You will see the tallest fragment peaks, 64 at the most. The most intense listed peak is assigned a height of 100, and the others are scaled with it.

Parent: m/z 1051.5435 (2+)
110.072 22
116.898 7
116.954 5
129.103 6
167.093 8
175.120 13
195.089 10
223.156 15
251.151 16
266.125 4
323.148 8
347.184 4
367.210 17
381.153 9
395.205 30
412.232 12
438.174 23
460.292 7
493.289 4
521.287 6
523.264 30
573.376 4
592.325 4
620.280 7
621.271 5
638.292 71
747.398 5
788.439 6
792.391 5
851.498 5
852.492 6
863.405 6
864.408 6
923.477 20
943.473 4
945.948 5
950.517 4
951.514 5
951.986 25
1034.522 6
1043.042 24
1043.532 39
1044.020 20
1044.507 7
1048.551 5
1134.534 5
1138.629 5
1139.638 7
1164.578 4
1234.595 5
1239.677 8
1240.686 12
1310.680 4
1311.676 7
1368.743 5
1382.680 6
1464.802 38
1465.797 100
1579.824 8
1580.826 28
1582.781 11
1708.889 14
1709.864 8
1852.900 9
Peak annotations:
ion	m/z
y1	175.12
y4	460.29
y5	573.38
y10	1138.63
y11	1239.68
y14	1464.80
y15	1579.82
b4	395.21
b5	523.26
b6	638.29
b9	863.41
b6-H2O	620.28
b6-NH3	621.27
b12-H2O	1134.53
a4	367.21
precursor-NH3^2	1043.04
int GHQ	323.15
int HQD	381.15
int GHQD	438.17
immonium H	110.07
b9 iso1	864.41
Call: SIGHQDPGATSTVFMLTALR - highly likely
Explained intensity: 41%; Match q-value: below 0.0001; Protein: DAK2 domain protein (DVU_0980, Q72DE9); Protein positions: 186-205; Order not shown by the fragments: S1-H4, P7-A9, S11-M15, T17-L19

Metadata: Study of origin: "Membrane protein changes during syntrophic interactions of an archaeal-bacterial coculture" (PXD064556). Organisms in this study: Nitratidesulfovibrio vulgaris str. Hildenborough and Methanococcus maripaludis S2. Recorded for this sample: material: whole cells; medium: CCMA medium, anaerobic, 37 °C; time: stationary phase. enzyme=trypsin. Which instrument and fragmentation? Orbitrap Exploris 480 and HCD.